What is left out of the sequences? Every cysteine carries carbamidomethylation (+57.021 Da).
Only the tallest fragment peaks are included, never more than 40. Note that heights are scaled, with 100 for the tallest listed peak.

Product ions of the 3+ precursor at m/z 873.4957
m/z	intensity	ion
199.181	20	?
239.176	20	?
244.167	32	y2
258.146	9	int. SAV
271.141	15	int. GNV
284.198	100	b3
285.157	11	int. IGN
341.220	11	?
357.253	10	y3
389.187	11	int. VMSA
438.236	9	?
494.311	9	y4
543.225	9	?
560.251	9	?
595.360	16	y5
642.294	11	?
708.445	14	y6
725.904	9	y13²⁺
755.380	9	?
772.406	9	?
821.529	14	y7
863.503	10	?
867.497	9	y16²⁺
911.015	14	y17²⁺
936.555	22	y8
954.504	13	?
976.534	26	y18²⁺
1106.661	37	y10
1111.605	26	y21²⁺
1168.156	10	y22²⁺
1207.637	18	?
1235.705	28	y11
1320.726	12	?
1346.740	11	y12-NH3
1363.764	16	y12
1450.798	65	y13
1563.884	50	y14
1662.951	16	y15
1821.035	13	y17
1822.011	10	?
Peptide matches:
#1 GLLIGNVMSAVLSQEGIDILTHLPK (confidence 99%)
Modifications: none
Molecular formula: C117H200N30O35S
Mass error: +5.3 ppm
Cleavages seen: 18 of 24
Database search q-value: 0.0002
Protein: Complement C5 (C5, A0A9L0RMF3)
Protein positions: 981-1005
Taxon: Equus caballus
Observed mass: 2617.465 Da

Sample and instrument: The biological source of the sample is Equus caballus. Sample details: material: airway mucus from bronchoalveolar lavage fluid; extract: Alcian Blue precipitated mucus pellet, FASP tryptic digest. Enzyme used for proteolysis: trypsin. The spectra come from Q Exactive HF, and fragmentation was by HCD.